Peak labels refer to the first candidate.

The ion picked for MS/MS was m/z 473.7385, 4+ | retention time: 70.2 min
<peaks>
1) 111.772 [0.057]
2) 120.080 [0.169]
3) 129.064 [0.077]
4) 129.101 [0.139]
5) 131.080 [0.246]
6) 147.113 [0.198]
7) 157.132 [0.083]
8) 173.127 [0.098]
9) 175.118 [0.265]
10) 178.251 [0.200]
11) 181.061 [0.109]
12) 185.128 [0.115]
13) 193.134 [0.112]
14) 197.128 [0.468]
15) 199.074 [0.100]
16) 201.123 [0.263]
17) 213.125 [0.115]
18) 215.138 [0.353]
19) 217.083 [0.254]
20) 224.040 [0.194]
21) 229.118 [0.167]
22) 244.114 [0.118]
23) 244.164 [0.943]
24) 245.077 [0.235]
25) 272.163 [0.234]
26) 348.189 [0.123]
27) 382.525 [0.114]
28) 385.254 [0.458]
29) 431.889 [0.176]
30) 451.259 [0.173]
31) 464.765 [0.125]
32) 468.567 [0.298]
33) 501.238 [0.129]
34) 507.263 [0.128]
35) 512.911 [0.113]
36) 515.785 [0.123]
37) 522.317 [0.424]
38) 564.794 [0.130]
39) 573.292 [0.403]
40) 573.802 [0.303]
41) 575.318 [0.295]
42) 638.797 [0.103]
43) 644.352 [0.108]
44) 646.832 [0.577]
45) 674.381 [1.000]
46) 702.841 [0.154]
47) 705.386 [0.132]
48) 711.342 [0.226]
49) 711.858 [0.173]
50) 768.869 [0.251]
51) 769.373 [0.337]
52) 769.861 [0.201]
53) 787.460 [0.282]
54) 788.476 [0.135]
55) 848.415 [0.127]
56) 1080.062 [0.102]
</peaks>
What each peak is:
- 120.080: immonium F
- 175.118: y1
- 193.134: y3++
- 215.138: a2
- 382.525: y9+++
- 385.254: y3
- 451.259: y7++
- 507.263: y8-NH3++
- 512.911: y12+++
- 515.785: y8++
- 522.317: y4
- 573.292: y9++
- 646.832: y10++
- 702.841: y11-NH3++
- 711.342: y11++
- 768.869: y12++
- 769.373: y12++ M+1
- 787.460: y6
Best match: EILDEFDENHKHPIR (99%)
Monoisotopic mass: 1890.9224 Da
Precursor mass error: +1.3 ppm
Intensity explained: 37%
Observed mass: 1890.925 Da
Residues whose order the peaks leave open: E1-L3, H10-K11, P13-I14

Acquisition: Conditions of this sample: organism: Saccharomyces cerevisiae. The protein sample was treated with trypsin for digestion. Fragmentation used: HCD.